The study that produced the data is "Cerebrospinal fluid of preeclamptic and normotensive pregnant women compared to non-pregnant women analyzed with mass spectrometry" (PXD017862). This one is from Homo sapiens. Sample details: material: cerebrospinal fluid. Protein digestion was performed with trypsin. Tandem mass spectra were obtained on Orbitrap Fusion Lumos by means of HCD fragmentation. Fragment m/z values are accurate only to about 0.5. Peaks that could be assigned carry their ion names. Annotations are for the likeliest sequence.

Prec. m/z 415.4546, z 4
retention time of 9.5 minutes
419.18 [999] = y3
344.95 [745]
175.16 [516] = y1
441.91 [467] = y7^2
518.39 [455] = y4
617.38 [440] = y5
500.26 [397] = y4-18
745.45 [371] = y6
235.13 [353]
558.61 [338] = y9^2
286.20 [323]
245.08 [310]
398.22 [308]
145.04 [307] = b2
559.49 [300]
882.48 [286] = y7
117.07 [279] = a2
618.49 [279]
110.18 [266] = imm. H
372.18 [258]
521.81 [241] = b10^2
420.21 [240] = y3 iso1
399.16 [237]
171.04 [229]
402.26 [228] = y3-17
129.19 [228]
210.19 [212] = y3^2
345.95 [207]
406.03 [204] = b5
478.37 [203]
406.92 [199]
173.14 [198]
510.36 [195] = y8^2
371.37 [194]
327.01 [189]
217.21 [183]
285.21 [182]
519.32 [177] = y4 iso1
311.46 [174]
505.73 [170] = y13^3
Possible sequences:
1) SGSCAHPHHQVVPFR (confident)
Calculated mass: 1657.7896 Da
Precursor error: -0.2 ppm
Share of listed intensity explained: 56%
Bonds covered: 10 of 14
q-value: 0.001
Species: Homo sapiens
Stretches of unproven order: S1-G2, S3-A5, P13-F14